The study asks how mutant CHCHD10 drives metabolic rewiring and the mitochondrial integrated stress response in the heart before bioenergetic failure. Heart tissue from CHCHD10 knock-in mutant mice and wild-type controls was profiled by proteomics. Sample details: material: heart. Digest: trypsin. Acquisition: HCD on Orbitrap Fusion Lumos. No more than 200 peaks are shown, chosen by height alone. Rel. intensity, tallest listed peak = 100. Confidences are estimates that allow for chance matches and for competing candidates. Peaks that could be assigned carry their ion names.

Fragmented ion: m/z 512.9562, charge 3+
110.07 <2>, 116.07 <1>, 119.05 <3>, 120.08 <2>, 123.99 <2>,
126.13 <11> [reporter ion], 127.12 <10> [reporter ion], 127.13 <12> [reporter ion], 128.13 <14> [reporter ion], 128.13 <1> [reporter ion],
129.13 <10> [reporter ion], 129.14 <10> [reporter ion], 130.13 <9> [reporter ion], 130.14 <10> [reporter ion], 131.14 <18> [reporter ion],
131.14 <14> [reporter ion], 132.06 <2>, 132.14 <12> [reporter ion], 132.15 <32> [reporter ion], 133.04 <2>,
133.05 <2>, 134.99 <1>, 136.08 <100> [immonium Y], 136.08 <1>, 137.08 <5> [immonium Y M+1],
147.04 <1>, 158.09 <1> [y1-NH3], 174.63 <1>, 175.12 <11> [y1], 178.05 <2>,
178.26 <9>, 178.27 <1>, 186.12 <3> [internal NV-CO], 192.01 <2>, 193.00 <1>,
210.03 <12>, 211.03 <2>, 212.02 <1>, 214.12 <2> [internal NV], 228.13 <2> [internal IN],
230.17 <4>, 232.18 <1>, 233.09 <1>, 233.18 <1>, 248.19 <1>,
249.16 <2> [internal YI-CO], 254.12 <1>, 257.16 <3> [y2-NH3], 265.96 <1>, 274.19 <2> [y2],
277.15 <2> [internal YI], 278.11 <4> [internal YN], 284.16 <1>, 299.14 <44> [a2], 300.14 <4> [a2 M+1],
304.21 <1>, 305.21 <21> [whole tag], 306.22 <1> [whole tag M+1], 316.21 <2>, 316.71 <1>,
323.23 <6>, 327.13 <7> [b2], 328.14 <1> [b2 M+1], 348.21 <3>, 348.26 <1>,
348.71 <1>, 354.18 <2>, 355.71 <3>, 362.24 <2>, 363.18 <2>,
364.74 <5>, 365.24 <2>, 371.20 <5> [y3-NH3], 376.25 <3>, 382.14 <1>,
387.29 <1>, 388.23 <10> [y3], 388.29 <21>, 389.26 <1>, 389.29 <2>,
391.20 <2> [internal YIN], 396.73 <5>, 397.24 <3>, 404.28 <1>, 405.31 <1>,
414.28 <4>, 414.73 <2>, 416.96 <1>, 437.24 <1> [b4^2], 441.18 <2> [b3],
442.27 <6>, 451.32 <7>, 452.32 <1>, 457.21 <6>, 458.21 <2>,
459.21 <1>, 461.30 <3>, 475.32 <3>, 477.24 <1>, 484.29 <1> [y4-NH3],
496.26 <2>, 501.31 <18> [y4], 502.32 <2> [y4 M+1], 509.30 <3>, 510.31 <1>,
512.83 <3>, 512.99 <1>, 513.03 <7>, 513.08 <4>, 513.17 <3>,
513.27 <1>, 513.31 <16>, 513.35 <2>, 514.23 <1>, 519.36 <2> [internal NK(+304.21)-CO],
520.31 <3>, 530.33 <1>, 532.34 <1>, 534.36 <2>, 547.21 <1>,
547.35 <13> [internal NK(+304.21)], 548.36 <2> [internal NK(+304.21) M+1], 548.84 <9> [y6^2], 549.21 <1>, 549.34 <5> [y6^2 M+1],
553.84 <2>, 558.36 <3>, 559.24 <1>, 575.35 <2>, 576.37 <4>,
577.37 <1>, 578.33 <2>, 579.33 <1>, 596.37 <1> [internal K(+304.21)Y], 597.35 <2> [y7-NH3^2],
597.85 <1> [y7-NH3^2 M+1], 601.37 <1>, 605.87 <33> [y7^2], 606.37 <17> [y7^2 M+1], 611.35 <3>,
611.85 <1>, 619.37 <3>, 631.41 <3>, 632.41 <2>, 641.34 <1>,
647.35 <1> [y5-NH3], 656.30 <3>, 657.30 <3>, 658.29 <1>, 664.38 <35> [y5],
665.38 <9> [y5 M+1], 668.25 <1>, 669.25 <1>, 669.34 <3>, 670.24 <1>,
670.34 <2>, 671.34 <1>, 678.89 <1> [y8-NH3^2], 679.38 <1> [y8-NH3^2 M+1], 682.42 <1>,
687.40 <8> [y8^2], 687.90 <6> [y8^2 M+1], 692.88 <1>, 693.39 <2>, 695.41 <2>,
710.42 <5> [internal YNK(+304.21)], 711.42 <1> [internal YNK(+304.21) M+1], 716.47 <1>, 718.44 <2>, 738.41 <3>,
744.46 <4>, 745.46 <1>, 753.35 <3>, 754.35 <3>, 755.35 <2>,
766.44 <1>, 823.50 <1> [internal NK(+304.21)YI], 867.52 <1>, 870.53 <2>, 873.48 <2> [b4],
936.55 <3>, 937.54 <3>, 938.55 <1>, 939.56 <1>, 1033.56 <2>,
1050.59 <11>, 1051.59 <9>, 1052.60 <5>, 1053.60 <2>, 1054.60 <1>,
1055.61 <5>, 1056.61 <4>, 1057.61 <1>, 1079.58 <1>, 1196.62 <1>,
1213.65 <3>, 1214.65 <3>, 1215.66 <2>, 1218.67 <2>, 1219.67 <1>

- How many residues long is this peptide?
  Its length is 9 residues.

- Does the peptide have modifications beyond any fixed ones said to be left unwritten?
  Yep: a TMTpro tag on K4.

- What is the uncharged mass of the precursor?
  The m/z less the proton mass (1.00728), all multiplied by 3, is 1535.847 Da.

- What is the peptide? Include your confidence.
  YYNK(+304.21)YINVR
Assignment confidence: 0.99

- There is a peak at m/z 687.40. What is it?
  The peak at m/z 687.40 belongs to y8^2, i.e. the last 8 residues (YNKYINVR), charge 2+.